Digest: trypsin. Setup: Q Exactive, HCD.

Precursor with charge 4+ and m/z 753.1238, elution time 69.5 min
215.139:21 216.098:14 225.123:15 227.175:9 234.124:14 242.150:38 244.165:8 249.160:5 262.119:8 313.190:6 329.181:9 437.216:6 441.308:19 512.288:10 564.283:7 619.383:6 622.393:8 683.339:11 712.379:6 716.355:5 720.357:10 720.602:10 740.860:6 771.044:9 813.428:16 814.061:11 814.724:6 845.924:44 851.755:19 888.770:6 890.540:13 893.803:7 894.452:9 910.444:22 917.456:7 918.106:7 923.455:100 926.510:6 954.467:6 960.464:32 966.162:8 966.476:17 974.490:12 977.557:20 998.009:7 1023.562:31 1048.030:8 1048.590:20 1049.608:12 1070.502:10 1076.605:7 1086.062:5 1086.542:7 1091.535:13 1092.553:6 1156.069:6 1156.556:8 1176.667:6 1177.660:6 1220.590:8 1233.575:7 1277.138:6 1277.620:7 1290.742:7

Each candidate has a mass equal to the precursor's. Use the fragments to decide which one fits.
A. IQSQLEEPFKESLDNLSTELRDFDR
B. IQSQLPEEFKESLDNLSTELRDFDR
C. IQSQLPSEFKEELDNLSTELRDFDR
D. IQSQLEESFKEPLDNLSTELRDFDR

IQSQLEESFKEPLDNLSTELRDFDR, labeled D. b and y ions with a match: 14 for A, 11 for B, 11 for C and 19 for D.

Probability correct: 0.99
Marked peaks:
internal QS	216.098
b2-NH3	225.123
b2	242.150
b3	329.181
y3	437.216
y14 3+	564.283
y11 2+	683.339
y12 2+	740.860
y19 3+	771.044
y20 3+	814.061
y14 2+	845.924
y21 3+	851.755
y22 3+	894.452
y15 2+	910.444
y23 3+	923.455
y16 2+	974.490
y17 2+	1048.030
b19-NH3 2+	1086.542
y18 2+	1091.535
y19 2+	1156.069
y20 2+	1220.590
y21 2+	1277.138